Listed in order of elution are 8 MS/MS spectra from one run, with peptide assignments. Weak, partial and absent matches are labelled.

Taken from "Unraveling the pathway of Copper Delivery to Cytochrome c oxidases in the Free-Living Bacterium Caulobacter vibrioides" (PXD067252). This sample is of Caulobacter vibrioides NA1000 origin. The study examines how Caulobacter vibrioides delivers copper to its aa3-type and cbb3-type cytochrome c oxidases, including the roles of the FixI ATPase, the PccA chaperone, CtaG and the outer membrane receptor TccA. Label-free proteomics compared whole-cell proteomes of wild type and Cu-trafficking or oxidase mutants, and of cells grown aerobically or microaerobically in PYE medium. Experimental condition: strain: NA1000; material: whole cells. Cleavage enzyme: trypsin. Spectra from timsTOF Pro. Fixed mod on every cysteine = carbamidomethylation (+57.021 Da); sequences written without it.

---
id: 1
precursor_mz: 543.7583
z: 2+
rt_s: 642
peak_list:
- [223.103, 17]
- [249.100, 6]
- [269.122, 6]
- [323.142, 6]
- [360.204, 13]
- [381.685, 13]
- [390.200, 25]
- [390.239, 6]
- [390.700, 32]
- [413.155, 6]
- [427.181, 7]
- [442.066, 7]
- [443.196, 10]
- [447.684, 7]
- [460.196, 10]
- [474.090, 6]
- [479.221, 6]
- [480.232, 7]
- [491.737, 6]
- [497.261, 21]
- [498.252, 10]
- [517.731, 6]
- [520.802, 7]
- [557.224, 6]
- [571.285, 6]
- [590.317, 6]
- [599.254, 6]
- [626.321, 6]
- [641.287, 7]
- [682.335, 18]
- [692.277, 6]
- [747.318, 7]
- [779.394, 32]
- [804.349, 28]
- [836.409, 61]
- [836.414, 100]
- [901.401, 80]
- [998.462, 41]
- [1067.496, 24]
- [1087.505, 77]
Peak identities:
360.20,y3 +GQR
497.26,y4 +H
682.34,y6 +GQ
779.39,y7 +P
390.20,y7^2
836.41,y8 +G
480.23,y4-NH3
381.69,y7-NH3^2
491.74,y9-NH3^2
Top candidate: SYGPGQHGQR, high

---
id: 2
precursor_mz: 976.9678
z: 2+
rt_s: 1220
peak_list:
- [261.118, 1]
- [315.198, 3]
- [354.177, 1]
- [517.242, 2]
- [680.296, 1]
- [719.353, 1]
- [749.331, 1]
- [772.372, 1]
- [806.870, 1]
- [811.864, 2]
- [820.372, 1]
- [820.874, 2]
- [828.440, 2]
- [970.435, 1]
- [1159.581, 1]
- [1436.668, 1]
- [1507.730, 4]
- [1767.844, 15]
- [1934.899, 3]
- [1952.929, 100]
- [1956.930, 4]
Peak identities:
315.20,y3 +PAK
828.44,y7
1159.58,y10 +TTE
1436.67,y13 +GGY
1507.73,y14 +A
1767.84,y16 +PY
517.24,b5
1952.93,p
Top candidate: NAPYAGGYTTEHYGRPAK, fairly high

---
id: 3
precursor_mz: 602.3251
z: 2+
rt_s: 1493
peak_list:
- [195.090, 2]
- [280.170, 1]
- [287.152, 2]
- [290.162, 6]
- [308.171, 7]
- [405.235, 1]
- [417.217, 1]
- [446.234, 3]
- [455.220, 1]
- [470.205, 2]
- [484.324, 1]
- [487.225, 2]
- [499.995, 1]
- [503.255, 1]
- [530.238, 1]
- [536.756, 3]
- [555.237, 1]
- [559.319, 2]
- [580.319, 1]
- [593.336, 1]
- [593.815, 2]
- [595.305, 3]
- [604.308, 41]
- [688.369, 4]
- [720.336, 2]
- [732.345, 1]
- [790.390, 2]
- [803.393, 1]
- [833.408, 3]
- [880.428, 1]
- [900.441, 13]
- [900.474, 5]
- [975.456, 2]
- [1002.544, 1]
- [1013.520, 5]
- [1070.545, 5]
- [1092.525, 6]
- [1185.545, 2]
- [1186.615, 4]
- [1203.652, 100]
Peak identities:
484.32,y4
900.47,y8
720.34,b6
833.41,b7 +L
417.22,b7^2
287.15,b2-NH3
593.82,p-NH3^2
1203.65,p
Top candidate: FRTGEELPVR, fairly high

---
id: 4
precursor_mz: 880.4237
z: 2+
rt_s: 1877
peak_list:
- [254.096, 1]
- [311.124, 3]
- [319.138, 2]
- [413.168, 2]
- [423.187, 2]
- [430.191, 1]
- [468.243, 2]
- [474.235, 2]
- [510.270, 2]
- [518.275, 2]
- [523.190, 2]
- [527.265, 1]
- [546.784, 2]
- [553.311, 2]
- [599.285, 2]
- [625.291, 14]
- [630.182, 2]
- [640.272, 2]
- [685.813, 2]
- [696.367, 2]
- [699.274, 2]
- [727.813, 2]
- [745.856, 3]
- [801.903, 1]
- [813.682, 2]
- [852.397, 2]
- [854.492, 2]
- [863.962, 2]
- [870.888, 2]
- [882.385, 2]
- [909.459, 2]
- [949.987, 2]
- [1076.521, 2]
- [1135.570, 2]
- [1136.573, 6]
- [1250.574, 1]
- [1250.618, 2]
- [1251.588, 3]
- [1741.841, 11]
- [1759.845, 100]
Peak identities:
909.46,y8
1135.57,y10 +PE
1250.57,y11 +D
510.27,b5
625.29,b6 +D
685.81,y12-NH3^2
1759.85,p
Top candidate: GTITHDPEAVVAAYCR, very low or GTLTHDPEAVVAAYCR, very low
The I/L forms fit the peaks equally well.

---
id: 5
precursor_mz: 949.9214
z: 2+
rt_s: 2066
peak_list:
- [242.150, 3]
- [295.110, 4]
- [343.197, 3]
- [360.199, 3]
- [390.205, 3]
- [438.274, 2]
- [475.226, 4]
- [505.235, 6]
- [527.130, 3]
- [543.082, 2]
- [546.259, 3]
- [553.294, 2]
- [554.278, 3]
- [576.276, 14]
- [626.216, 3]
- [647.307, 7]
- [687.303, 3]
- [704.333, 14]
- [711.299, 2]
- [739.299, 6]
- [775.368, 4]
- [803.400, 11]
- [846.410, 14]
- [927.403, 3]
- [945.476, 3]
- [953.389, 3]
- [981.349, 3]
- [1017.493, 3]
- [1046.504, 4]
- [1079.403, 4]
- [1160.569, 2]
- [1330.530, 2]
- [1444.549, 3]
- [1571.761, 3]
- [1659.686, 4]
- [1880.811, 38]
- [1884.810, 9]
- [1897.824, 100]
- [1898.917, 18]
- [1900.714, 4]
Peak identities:
360.20,y3 +GQR
475.23,y4 +D
546.26,y5 +A
647.31,y6 +T
775.37,y7 +Q
846.41,y8 +A
945.48,y9 +V
1046.50,y10 +T
1160.57,y11 +N
295.11,b2 +M(+15.99)F
626.22,b5 +TDD
739.30,b6 +L
711.30,a6
Top candidate: M(+15.99)FTDDLNTVAQTADGQR, fairly high

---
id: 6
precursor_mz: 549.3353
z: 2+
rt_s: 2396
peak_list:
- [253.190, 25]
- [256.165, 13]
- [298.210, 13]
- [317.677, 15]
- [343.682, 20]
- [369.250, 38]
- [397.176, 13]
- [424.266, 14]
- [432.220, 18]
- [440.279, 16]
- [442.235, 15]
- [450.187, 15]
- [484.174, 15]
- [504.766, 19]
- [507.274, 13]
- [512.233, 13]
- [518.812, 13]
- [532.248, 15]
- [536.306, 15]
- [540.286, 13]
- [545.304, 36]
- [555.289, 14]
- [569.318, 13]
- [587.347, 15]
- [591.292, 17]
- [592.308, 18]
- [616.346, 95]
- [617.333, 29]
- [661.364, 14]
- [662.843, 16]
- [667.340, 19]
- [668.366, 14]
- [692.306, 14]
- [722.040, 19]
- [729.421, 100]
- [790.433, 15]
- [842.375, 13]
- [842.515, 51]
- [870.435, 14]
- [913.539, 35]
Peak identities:
432.22,y4
545.30,y5 +L
616.35,y6 +A
729.42,y7 +I
842.52,y8 +L
913.54,y9 +A
256.17,b3 +ALA
369.25,b4 +L
298.21,internal LAL
Top candidate: ALALIALGEAR, high

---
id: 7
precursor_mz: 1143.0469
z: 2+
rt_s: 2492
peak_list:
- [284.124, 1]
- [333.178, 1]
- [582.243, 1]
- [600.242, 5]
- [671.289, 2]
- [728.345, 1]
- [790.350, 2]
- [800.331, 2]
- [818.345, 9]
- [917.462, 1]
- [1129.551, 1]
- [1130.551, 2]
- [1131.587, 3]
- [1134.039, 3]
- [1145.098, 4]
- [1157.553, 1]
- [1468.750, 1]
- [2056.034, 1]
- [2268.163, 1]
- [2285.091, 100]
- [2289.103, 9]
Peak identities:
917.46,y9
1129.55,y11 +PD
284.12,b3 +GPE
600.24,b6 +GCV
671.29,b7 +A
818.35,b8 +F
582.24,b6-H2O
800.33,b8-H2O
790.35,a8
1134.04,p-H2O^2
2285.09,p
1130.55,y11 iso1
Top candidate: GPEGCVAFPGAIPDALDEGVSAR, fairly high

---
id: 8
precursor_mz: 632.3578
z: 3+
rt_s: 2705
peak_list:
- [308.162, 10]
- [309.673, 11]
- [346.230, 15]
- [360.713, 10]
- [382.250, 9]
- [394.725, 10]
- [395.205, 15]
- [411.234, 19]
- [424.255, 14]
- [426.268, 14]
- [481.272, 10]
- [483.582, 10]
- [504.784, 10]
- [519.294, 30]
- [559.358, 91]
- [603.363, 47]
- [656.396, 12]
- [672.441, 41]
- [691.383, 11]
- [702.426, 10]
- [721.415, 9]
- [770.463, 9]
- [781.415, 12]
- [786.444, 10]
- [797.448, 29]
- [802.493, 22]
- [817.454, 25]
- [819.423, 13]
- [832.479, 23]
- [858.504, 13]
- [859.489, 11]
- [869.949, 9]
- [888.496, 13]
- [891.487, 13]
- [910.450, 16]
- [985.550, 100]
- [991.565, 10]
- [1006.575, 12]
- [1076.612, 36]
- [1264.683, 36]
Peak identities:
603.36,y5
702.43,y6 +V
817.45,y7 +D
888.50,y8 +A
985.55,y9 +P
797.45,b9
Top candidate: VVGVVAASNLPADVPAFLR, fairly high
Looks chimeric with: APGVLGHSVAFGELTIVAR/3 at m/z 632.02, with y5 559.36, y6 672.44, y8 858.50, y10 1076.61